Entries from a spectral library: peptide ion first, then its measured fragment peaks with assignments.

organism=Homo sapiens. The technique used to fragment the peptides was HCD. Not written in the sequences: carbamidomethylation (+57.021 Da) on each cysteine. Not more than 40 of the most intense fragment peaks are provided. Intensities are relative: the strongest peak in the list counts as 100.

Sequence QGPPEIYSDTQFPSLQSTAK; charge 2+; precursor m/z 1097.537
m_z=187.144 I=20
m_z=227.103 I=12 annotation=int(PE)
m_z=266.114 I=14 annotation=b3-NH3
m_z=324.155 I=23 annotation=int(PPE)
m_z=332.194 I=10
m_z=335.172 I=13
m_z=363.166 I=17 annotation=b4-NH3
m_z=406.231 I=16 annotation=y4
m_z=437.240 I=12 annotation=int(PPEI)
m_z=454.302 I=7
m_z=464.216 I=16
m_z=492.209 I=100 annotation=b5-NH3
m_z=534.292 I=11 annotation=y5
m_z=559.289 I=7
m_z=605.292 I=51 annotation=b6-NH3
m_z=613.280 I=21
m_z=649.318 I=14
m_z=712.351 I=13
m_z=768.357 I=12 annotation=b7-NH3
m_z=796.375 I=13
m_z=831.458 I=85 annotation=y8
m_z=943.458 I=11
m_z=978.524 I=42 annotation=y9
m_z=1004.987 I=8 annotation=y18++
m_z=1044.492 I=10
m_z=1150.589 I=41
m_z=1207.638 I=17 annotation=y11
m_z=1221.632 I=11
m_z=1222.629 I=12
m_z=1305.608 I=8 annotation=y12-NH3
m_z=1322.649 I=12 annotation=y12
m_z=1346.572 I=11 annotation=b12-NH3
m_z=1381.656 I=22
m_z=1409.693 I=35 annotation=y13
m_z=1480.721 I=15
m_z=1572.754 I=40 annotation=y14
m_z=1580.779 I=8
m_z=1685.826 I=7 annotation=y15
m_z=1686.842 I=10 annotation=y15 13C
m_z=1793.761 I=8
Reliability: near certain, 99%

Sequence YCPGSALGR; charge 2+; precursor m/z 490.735
m_z=70.066 I=15 annotation=immonium P
m_z=72.081 I=14
m_z=74.061 I=2
m_z=84.045 I=4
m_z=84.081 I=4
m_z=86.097 I=14 annotation=immonium L/I
m_z=101.071 I=3
m_z=110.072 I=15
m_z=129.102 I=6
m_z=130.065 I=6
m_z=130.086 I=2
m_z=133.043 I=3 annotation=immonium C(cam)
m_z=136.076 I=49 annotation=immonium Y
m_z=147.113 I=3
m_z=155.081 I=3 annotation=int(PG)
m_z=175.119 I=8 annotation=y1
m_z=181.063 I=2
m_z=181.097 I=62
m_z=198.087 I=3
m_z=207.112 I=9
m_z=253.093 I=5
m_z=283.130 I=2
m_z=296.106 I=10 annotation=a2
m_z=307.074 I=9
m_z=313.151 I=2 annotation=int(PGSA)
m_z=318.647 I=3
m_z=324.101 I=15 annotation=b2
m_z=329.187 I=22 annotation=y7++
m_z=400.197 I=2 annotation=y8-H2O++
m_z=409.202 I=5 annotation=y8++
m_z=416.262 I=2 annotation=y4
m_z=501.238 I=3
m_z=503.294 I=4 annotation=y5
m_z=557.306 I=3
m_z=560.315 I=10 annotation=y6
m_z=588.269 I=3
m_z=639.352 I=2 annotation=y7-H2O
m_z=640.342 I=3 annotation=y7-NH3
m_z=657.366 I=100 annotation=y7
m_z=701.355 I=3
Reliability: near certain, 99%